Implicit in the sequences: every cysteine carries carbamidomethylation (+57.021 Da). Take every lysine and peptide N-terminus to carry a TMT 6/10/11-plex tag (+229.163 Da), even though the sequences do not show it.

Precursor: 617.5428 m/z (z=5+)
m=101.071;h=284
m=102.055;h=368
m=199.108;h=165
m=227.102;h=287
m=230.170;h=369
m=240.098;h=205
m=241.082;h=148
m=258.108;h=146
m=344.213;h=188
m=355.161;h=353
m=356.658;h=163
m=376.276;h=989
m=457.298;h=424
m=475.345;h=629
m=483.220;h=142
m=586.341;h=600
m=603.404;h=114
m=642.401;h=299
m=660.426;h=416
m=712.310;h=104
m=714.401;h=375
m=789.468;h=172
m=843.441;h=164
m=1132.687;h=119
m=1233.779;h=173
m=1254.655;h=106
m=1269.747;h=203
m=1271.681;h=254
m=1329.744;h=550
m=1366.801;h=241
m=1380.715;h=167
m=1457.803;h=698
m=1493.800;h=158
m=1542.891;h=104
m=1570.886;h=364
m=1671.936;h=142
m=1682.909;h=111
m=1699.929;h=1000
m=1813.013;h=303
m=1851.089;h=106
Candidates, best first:
1. NLEQEEKQLELPEQQEGQVK, 99%
Modifications: only the fixed ones
Calculated mass: 3082.6755 Da
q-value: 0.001
From protein: Involucrin (IVL, P07476)
Neutral mass: 3082.678 Da
Assignments:
ion	m/z
imm Q	101.07
imm E	102.06
internal PE-CO	199.11
internal PE	227.10
whole tag	230.17
internal EQ-H2O	240.10
internal EQ	258.11
b_1	344.21
internal PEQ	355.16
y_1	376.28
b_2	457.30
y_2	475.35
internal PEQQ	483.22
b_3	586.34
y_3	603.40
y_4	660.43
b_4	714.40
y_5	789.47
b_5	843.44
y_9-NH3	1254.66
y_9	1271.68
b_7	1329.74
b_8	1457.80
a_9	1542.89
b_9	1570.89
a_10	1671.94
b_10-NH3	1682.91
b_10	1699.93
b_11	1813.01

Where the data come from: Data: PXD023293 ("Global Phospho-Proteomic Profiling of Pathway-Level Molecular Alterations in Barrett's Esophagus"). Sample organism: Homo sapiens. Sample details: material: esophageal biopsy; multiplexed: Barrett's esophagus, paired adjacent normal and non-Barrett's control biopsies. The protease here was trypsin. Instrument: Q Exactive HF-X. Where isotope peaks gave a fragment's charge, it was converted to its singly charged m/z.